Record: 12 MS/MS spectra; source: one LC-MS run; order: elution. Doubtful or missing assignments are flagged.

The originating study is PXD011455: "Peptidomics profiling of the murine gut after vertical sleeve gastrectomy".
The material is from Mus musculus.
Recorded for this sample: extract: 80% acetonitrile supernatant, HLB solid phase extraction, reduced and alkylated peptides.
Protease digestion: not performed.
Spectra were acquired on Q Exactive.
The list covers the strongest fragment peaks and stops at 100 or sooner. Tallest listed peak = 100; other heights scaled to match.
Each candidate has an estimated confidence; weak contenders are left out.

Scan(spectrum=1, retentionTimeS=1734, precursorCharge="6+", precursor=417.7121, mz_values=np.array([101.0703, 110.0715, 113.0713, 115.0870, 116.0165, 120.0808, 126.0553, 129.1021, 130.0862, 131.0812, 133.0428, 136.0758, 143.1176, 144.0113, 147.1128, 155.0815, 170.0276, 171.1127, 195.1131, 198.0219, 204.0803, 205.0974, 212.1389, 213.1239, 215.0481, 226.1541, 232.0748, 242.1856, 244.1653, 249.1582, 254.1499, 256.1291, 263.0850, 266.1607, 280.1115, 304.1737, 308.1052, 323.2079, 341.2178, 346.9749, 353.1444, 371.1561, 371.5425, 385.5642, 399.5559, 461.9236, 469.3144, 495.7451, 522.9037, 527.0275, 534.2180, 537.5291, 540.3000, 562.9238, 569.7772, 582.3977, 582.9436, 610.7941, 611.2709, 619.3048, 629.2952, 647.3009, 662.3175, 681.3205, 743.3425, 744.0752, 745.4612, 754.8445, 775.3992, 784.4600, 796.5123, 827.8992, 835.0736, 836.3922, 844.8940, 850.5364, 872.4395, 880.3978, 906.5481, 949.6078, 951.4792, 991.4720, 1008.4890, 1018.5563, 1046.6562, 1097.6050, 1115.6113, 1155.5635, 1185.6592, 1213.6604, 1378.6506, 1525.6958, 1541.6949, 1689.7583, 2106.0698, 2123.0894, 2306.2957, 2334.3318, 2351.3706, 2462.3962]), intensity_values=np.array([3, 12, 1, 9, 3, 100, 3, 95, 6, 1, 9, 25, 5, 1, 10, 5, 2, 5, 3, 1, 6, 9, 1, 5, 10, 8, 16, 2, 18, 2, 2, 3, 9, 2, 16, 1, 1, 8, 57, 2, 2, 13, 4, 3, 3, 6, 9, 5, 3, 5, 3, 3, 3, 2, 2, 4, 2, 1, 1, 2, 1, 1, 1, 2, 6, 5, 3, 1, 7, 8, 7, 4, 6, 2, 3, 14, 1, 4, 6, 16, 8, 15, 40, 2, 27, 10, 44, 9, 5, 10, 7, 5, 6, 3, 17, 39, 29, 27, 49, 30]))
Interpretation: AC[Carbamidomethyl]FGTQREGNHKPGTDYLKPPK (90%)
Calculated mass: 2500.2281 Da; Precursor error: +0.3 ppm; Source protein: Arginase-1 (Arg1, Q61176)
Peak labels: 101.0703 Q immonium | 110.0715 H immonium | 120.0808 F immonium | 129.1021 y1-H2O | 130.0862 y1-NH3 | 133.0428 C(cam) immonium | 136.0758 Y immonium | 147.1128 y1 | 171.1127 y3^2+ | 204.0803 a2 | 226.1541 y2-H2O | 232.0748 b2 | 244.1653 y2 | 249.1582 y6^3+ | 256.1291 internal-PGT | 323.2079 y3-H2O | 341.2178 y3 | 371.1561 internal-PGTD | 469.3144 y4 | 534.2180 internal-PGTDY | 582.3977 y5 | 647.3009 internal-PGTDYL | 745.4612 y6 | 1018.5563 y9 | 1097.6050 y10-H2O | 1115.6113 y10 | 2106.0698 y19-NH3 | 2123.0894 y19

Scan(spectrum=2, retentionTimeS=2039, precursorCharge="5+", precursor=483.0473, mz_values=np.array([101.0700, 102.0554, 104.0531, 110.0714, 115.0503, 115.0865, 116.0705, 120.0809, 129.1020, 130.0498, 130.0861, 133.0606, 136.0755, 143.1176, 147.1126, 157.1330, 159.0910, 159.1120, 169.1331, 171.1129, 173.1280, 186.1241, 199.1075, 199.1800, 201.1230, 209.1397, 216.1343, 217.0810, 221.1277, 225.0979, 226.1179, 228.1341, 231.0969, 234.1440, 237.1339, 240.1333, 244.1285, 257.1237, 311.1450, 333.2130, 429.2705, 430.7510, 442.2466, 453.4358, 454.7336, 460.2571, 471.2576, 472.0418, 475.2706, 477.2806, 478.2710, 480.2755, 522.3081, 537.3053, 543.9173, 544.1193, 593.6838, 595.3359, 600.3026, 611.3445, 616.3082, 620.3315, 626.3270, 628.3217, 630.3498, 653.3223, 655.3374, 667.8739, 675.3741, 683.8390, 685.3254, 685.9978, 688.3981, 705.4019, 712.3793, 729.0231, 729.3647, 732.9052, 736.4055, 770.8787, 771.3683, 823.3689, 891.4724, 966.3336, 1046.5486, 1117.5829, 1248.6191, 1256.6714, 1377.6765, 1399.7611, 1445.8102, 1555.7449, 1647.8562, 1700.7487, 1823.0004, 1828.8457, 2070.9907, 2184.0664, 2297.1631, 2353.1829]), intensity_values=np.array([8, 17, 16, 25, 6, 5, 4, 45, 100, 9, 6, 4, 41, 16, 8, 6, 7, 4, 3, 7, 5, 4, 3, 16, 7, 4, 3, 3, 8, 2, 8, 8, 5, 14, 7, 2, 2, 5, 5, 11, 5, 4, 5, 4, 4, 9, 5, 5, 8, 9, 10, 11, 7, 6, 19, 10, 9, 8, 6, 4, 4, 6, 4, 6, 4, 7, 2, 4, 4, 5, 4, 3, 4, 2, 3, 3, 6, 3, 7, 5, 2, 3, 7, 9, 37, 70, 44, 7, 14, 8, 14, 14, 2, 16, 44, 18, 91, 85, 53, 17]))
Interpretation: GGLINKKC[Carbamidomethyl]YEMASHLRRSQY (99%)
Calculated mass: 2410.1998 Da; Precursor error: +0.1 ppm; Source protein: Profilin-1 (Pfn1, P62962)
Peak labels: 101.0700 Q immonium | 102.0554 E immonium | 104.0531 M immonium | 110.0714 H immonium | 115.0503 b2 | 136.0755 Y immonium | 143.1176 internal-GL-CO | 171.1129 internal-GL | 225.0979 internal-SH | 228.1341 b3 | 237.1339 y5^3+ | 471.2576 y7-H2O^2+ | 616.3082 y10-NH3^2+ | 770.8787 y12^2+ | 1046.5486 y8 | 1117.5829 y9 | 1248.6191 y10 | 1377.6765 y11 | 1700.7487 y13 | 1828.8457 y14 | 2070.9907 y16 | 2184.0664 y17 | 2297.1631 y18

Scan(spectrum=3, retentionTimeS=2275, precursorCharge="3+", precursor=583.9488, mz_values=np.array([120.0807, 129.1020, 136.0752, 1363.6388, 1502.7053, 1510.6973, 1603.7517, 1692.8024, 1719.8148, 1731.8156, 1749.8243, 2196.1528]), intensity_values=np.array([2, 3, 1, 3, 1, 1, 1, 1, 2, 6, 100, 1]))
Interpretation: [Acetyl]-STRSVSSSSYRRMFG (60%)
Peak labels: 120.0807 F immonium | 136.0752 Y immonium | 1363.6388 y12 | 1502.7053 y13-NH3 | 1510.6973 b13-NH3 | 1603.7517 y14-NH3 | 1749.8243 precursor

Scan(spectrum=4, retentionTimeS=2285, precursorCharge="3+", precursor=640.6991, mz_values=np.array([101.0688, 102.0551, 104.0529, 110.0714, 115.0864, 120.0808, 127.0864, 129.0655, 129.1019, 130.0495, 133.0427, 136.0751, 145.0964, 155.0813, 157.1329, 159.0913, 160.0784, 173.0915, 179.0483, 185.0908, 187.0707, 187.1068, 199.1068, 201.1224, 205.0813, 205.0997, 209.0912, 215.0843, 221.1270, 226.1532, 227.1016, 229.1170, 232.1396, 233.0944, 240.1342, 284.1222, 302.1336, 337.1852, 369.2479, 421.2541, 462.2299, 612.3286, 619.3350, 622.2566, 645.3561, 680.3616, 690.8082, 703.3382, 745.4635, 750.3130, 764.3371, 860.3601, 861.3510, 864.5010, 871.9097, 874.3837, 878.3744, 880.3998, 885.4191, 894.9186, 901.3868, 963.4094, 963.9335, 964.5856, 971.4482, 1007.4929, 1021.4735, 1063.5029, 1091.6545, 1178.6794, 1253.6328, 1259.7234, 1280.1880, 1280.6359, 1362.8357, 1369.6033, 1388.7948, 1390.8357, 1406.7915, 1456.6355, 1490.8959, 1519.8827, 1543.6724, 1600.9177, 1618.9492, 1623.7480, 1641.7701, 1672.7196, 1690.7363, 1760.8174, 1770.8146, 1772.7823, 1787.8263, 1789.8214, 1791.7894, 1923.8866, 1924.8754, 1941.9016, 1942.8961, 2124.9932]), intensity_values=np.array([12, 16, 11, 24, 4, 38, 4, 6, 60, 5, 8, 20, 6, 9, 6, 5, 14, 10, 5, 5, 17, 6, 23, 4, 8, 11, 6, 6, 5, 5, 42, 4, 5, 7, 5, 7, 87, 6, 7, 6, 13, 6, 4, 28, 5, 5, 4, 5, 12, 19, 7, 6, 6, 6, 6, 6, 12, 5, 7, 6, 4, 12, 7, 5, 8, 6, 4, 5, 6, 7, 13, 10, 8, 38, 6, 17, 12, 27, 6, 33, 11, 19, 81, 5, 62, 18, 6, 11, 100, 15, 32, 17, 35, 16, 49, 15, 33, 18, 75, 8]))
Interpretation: ALVHKDTVVKSVIVEPEG (90%)
Calculated mass: 1919.0728 Da; Precursor error: +1.4 ppm; Source protein: Pregnancy zone protein (Pzp, Q61838)
Peak labels: 102.0551 E immonium | 110.0714 H immonium | 157.1329 a2 | 187.0707 y2-H2O | 205.0813 y2 | 284.1222 y3-H2O | 302.1336 y3 | 421.2541 b4 | 745.4635 b14^2+ | 1091.6545 b10 | 1178.6794 b11 | 1362.8357 a13 | 1390.8357 b13 | 1618.9492 b15

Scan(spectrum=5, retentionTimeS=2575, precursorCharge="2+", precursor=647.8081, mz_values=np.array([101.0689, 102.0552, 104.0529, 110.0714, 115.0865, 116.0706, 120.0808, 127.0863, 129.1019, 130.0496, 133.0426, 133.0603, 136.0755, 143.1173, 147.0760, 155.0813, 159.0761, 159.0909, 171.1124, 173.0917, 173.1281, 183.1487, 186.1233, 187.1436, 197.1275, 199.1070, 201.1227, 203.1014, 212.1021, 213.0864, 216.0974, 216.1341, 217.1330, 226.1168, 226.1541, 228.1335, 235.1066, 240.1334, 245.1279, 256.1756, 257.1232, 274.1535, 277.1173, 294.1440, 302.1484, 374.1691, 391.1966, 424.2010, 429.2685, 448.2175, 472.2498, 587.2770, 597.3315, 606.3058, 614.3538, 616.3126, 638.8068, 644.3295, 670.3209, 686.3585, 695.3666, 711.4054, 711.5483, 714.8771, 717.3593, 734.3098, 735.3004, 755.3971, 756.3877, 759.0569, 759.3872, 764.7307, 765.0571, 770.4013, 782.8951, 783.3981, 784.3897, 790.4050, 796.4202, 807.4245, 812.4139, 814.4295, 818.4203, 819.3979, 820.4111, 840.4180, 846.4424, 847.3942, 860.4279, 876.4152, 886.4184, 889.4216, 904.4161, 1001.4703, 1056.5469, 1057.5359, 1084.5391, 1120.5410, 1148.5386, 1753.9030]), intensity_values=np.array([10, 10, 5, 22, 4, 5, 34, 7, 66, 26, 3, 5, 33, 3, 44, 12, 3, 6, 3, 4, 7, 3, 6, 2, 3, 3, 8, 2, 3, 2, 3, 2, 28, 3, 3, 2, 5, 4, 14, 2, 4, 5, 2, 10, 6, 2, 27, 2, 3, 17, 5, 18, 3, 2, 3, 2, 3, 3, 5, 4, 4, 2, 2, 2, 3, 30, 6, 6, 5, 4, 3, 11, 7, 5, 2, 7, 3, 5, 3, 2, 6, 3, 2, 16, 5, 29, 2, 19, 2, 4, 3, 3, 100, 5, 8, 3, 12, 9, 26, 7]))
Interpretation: RVSEDM[Oxidation]LGPFQ (99%)
Calculated mass: 1293.6023 Da; Precursor error: -0.5 ppm
Peak labels: 102.0552 E immonium | 104.0529 M immonium | 120.0808 F immonium | 127.0863 internal-GP-CO | 130.0496 y1-NH3 | 143.1173 internal-LG-CO | 147.0760 y1 | 155.0813 internal-GP | 171.1124 internal-LG | 217.1330 internal-PF-CO | 245.1279 internal-PF | 256.1756 b2 | 277.1173 y2-NH3 | 294.1440 y2 | 302.1484 internal-GPF | 374.1691 y3-NH3 | 391.1966 y3 | 424.2010 b7^2+ | 448.2175 y4 | 472.2498 b4 | 587.2770 b5 | 638.8068 precursor-H2O^2+ | 734.3098 b6 | 783.3981 b7-CH4SO | 819.3979 a7 | 840.4180 b8-CH4SO | 847.3942 b7 | 876.4152 a8 | 904.4161 b8 | 1001.4703 b9 | 1084.5391 b10-CH4SO | 1120.5410 a10 | 1148.5386 b10

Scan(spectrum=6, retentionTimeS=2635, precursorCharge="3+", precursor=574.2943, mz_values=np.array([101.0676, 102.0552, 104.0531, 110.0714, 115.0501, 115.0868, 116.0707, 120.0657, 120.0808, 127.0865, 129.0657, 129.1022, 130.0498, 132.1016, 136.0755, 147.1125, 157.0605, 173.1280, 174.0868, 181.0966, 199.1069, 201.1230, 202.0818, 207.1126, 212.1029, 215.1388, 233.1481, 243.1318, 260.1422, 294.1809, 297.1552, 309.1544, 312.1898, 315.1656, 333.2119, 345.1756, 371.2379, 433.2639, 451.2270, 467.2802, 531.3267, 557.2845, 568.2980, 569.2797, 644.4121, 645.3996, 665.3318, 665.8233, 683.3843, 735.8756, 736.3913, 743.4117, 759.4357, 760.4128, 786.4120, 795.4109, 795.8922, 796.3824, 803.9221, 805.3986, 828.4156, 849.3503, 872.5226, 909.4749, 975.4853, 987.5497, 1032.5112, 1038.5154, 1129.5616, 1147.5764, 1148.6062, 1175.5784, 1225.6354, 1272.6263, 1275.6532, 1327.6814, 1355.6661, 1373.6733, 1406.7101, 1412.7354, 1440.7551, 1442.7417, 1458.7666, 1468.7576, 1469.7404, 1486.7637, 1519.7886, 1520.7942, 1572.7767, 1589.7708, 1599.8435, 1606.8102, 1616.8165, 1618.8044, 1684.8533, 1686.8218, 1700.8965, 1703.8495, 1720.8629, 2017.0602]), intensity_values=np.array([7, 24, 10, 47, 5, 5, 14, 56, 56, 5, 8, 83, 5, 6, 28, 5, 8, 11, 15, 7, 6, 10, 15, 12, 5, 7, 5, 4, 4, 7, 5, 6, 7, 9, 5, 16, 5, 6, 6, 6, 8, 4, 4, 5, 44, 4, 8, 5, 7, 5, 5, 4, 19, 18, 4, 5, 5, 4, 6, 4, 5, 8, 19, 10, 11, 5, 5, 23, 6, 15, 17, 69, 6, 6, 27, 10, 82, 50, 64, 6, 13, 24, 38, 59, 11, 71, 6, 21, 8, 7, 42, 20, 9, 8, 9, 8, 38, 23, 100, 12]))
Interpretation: NSIMKC[Carbamidomethyl]DIDIRKDL (99%)
Calculated mass: 1719.8648 Da; Precursor error: -2.2 ppm
Peak labels: 104.0531 M immonium | 132.1016 y1 | 174.0868 a2 | 202.0818 b2 | 297.1552 b3-H2O | 315.1656 b3 | 531.3267 y4 | 557.2845 b5-NH3 | 568.2980 precursor-H2O^3+ | 644.4121 y5 | 759.4357 y6 | 760.4128 y12^2+ | 795.4109 y13-NH3^2+ | 803.9221 y13^2+ | 849.3503 b7 | 872.5226 y7 | 987.5497 y8 | 1129.5616 y9-H2O | 1147.5764 y9 | 1275.6532 y10 | 1406.7101 y11 | 1519.7886 y12 | 1572.7767 b13-NH3 | 1589.7708 b13 | 1606.8102 y13 | 1720.8629 precursor

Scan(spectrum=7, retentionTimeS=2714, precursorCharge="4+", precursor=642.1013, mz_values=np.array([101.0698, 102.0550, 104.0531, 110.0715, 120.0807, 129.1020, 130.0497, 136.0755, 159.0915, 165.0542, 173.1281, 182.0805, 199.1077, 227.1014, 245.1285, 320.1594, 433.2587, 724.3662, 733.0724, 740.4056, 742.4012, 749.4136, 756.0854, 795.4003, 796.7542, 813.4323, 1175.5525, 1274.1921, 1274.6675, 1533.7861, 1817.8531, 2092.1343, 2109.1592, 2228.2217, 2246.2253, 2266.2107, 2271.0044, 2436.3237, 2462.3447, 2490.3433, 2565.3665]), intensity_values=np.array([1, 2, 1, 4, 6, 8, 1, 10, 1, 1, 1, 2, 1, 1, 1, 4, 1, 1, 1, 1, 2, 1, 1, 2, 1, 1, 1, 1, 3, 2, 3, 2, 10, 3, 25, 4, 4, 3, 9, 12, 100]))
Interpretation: [Acetyl]-SGIALSRLAQERKAWRKDHPFG (45%)
Peak labels: 101.0698 Q immonium | 102.0550 a1 | 110.0715 H immonium | 120.0807 F immonium | 130.0497 b1 | 159.0915 W immonium | 320.1594 y3 | 749.4136 b19^3+ | 756.0854 y19^3+ | 2092.1343 b18-NH3 | 2109.1592 b18 | 2228.2217 b19-H2O | 2246.2253 b19 | 2266.2107 y19 | 2436.3237 y21 | 2462.3447 a21 | 2490.3433 b21 | 2565.3665 precursor

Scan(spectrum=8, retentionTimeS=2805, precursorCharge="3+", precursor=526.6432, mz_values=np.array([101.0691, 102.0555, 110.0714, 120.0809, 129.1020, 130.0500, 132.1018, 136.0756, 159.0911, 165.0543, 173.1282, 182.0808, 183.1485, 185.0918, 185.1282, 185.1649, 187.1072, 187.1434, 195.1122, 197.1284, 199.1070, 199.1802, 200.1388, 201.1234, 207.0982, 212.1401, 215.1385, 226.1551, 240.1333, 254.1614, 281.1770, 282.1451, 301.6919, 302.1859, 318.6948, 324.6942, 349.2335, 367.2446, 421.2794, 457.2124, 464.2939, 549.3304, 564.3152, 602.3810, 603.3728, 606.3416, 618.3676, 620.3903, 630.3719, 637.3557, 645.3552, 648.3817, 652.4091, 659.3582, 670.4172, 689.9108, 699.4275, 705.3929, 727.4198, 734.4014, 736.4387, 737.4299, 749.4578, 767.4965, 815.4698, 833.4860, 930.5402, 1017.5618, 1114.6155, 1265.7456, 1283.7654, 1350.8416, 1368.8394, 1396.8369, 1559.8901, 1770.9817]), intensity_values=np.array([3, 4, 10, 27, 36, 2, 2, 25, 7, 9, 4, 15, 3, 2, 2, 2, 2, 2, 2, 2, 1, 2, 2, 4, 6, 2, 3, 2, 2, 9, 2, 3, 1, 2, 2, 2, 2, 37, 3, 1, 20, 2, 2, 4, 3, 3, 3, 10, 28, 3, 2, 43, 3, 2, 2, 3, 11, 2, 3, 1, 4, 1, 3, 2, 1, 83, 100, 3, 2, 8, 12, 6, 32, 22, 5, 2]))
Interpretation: RPLPPSPPVRVSLY (99%)
Calculated mass: 1576.9089 Da; Precursor error: -0.7 ppm; Source protein: Gamma-interferon-inducible lysosomal thiol reductase (Ifi30, Q9ESY9)
Peak labels: 136.0756 Y immonium | 173.1282 internal-SL-CO | 182.0808 y1 | 185.0918 internal-PS | 187.1072 internal-VS | 195.1122 internal-PP | 197.1284 internal-PV | 201.1234 internal-SL | 254.1614 b2 | 281.1770 b5^2+ | 282.1451 internal-PPS | 324.6942 b6^2+ | 349.2335 b3-H2O | 367.2446 b3 | 464.2939 b4 | 549.3304 b10^2+ | 606.3416 y11^2+ | 620.3903 a6 | 630.3719 b6-H2O | 648.3817 b6 | 652.4091 internal-PVRVSL | 689.9108 b13-H2O^2+ | 727.4198 b7-H2O | 736.4387 y6 | 815.4698 y7-H2O | 833.4860 y7 | 930.5402 y8 | 1017.5618 y9 | 1114.6155 y10 | 1265.7456 b12-H2O | 1283.7654 b12 | 1368.8394 a13 | 1396.8369 b13

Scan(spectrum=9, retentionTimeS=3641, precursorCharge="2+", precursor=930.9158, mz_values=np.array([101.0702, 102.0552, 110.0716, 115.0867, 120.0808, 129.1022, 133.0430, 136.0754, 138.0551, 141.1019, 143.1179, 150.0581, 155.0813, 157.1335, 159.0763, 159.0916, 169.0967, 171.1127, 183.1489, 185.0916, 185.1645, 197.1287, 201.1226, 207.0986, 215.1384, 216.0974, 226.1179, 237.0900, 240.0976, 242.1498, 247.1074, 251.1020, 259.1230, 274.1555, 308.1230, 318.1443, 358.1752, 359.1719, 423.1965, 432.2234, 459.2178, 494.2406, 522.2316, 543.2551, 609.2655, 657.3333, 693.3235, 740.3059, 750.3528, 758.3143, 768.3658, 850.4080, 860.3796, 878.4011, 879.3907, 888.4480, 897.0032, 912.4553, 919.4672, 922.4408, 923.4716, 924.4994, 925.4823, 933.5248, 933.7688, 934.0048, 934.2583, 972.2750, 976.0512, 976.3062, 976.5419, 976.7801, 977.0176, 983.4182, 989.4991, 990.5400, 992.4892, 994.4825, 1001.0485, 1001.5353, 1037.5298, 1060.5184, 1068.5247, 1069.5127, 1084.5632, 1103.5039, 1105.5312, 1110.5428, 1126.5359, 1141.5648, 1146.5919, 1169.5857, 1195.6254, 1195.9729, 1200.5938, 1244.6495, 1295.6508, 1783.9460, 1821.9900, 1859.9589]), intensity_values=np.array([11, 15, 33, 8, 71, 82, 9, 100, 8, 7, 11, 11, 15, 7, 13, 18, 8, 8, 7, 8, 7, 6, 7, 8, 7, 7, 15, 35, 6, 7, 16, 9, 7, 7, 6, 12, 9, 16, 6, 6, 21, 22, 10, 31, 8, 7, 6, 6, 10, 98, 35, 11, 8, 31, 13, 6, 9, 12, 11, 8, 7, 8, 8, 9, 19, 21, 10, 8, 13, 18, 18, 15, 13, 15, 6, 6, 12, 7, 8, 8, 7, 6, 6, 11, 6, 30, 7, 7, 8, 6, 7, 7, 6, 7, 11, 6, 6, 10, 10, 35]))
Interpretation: YTAPPYGQPQPGFGYSM (90%)
Calculated mass: 1859.8189 Da; Precursor error: -1.0 ppm
Peak labels: 101.0702 Q immonium | 120.0808 F immonium | 136.0754 Y immonium | 150.0581 y1 | 237.0900 y2 | 247.1074 b2-H2O | 308.1230 internal-GYS | 318.1443 b3-H2O | 358.1752 internal-PPY | 359.1719 internal-PGFG | 522.2316 internal-PGFGY | 543.2551 internal-PPYGQ | 609.2655 internal-PGFGYS | 693.3235 b6 | 740.3059 y7-H2O | 750.3528 b7 | 758.3143 y7 | 850.4080 a8 | 878.4011 b8 | 983.4182 y9 | 1103.5039 b10

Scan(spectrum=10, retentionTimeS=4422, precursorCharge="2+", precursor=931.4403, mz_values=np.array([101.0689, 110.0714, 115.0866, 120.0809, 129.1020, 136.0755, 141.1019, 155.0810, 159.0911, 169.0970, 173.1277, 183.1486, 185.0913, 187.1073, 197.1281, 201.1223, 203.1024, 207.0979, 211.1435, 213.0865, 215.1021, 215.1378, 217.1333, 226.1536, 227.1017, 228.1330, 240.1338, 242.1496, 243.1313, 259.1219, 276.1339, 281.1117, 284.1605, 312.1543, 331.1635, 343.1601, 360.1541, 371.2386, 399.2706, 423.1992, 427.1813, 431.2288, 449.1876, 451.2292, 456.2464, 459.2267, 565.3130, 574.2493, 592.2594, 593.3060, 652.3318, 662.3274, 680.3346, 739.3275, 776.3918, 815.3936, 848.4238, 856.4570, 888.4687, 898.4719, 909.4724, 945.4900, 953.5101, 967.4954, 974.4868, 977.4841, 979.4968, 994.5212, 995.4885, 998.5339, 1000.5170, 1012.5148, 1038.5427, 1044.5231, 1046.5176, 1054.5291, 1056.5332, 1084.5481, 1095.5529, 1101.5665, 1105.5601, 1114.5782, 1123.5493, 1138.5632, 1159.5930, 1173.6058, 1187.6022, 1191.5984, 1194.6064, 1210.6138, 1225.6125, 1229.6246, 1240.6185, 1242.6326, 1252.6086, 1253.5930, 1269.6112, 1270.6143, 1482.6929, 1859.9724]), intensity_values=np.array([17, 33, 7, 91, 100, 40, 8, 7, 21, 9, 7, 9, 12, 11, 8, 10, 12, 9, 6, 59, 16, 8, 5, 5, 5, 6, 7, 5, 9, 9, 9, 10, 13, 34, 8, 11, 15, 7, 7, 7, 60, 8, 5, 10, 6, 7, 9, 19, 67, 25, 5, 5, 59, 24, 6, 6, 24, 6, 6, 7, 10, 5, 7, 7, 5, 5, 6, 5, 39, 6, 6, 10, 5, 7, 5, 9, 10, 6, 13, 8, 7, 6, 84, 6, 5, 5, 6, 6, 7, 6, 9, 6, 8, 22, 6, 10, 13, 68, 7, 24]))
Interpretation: DVQLHSPAFQFPDVDF (99%)
Calculated mass: 1860.8683 Da; Precursor error: -1.2 ppm; Source protein: Clusterin (Clu, Q06890)
Peak labels: 110.0714 H immonium | 120.0809 F immonium | 141.1019 internal-PA-CO | 169.0970 internal-PA | 185.0913 internal-SP | 187.1073 a2 | 213.0865 internal-PD | 215.1021 b2 | 228.1330 internal-VQ | 242.1496 internal-QL | 276.1339 internal-FQ | 281.1117 y2 | 312.1543 internal-PDV | 343.1601 b3 | 360.1541 internal-FPD | 423.1992 internal-FQF | 427.1813 internal-PDVD | 456.2464 b4 | 574.2493 y5-H2O | 592.2594 y5 | 593.3060 b5 | 662.3274 b6-H2O | 680.3346 b6 | 739.3275 y6 | 815.3936 y14-H2O^2+ | 848.4238 b8 | 967.4954 a9 | 977.4841 b9-H2O | 995.4885 b9 | 1095.5529 a10 | 1123.5493 b10 | 1252.6086 b11-H2O | 1253.5930 b11-NH3 | 1270.6143 b11 | 1482.6929 b13

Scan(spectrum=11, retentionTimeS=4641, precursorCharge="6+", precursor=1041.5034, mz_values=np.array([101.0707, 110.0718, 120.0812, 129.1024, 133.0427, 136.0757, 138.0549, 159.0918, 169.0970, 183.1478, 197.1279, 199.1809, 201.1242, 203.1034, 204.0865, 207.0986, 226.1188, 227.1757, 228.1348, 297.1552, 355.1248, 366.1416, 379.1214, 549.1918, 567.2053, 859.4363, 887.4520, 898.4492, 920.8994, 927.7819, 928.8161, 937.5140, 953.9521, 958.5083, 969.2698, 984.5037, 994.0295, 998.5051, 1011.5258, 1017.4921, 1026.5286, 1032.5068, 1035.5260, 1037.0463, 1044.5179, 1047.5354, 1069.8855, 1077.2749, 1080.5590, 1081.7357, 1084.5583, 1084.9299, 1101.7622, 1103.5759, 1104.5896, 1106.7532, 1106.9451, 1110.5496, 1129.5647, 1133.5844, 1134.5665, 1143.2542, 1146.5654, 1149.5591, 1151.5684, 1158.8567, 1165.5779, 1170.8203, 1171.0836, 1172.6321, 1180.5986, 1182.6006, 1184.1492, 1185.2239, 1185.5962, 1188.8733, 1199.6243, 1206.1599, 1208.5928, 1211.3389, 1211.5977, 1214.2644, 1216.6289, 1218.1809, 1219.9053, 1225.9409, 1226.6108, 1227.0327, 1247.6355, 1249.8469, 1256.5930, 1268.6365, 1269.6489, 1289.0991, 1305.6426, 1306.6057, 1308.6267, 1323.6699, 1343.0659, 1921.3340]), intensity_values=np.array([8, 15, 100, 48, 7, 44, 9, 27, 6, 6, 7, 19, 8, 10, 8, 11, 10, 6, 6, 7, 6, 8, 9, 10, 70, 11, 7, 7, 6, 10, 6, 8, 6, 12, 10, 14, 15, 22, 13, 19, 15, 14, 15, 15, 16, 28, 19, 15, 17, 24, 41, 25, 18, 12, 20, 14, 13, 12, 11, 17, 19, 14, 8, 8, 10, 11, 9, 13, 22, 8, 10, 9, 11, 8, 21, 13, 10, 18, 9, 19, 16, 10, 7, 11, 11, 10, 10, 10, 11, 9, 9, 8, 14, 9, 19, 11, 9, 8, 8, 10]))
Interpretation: unassigned

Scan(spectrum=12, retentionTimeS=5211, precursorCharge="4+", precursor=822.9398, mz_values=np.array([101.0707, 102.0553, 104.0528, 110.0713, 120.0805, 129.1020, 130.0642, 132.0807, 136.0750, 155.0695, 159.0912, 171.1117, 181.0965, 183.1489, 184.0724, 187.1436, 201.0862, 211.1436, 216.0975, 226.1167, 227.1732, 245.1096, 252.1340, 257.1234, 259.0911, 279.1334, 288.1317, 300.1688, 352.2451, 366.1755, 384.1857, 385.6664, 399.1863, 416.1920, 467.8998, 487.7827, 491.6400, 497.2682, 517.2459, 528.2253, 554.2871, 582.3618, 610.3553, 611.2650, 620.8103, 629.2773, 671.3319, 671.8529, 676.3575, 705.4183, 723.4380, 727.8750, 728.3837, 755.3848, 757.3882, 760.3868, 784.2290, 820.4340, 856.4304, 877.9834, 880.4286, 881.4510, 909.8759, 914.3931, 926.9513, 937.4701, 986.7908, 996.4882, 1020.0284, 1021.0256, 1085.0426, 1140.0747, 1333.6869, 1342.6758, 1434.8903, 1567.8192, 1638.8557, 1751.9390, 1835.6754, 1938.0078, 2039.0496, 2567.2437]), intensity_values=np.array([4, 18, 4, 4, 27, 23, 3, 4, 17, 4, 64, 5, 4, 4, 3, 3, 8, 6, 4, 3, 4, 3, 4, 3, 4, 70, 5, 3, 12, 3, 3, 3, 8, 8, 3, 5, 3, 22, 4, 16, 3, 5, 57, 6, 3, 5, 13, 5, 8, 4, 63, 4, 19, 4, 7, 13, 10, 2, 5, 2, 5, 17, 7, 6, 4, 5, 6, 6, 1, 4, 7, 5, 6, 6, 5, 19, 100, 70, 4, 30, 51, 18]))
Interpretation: unidentified